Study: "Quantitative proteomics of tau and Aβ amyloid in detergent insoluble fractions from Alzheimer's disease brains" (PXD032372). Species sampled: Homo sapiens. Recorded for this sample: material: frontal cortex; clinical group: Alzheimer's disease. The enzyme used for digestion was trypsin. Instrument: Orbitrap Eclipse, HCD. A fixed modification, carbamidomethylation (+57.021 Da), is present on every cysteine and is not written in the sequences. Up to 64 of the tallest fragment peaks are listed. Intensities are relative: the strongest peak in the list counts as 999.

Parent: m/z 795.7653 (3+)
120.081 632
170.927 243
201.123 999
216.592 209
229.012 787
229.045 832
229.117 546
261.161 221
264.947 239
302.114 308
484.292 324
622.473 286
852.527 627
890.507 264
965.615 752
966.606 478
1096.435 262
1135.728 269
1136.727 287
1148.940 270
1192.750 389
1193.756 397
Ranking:
- DLFDWVAGTSTGGILALAILHSK (very likely)
PTMs: none
Formula: C110H173N27O32
Calculated monoisotopic mass: 2384.2740 Da
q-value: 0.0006
Order not fixed by the main ion series: D1-L2, F3-T11, G13-I14, A16-I19, L20-K23
Peak assignments: immonium F (120.08) | a2 (201.12) | b2 (229.12) | internal LF (261.16) | internal DW (302.11) | y4 (484.29) | y8 (852.53) | y9 (965.62) | y11 (1135.73) | y11 isotope (1136.73) | y12 (1192.75) | y12 isotope (1193.76)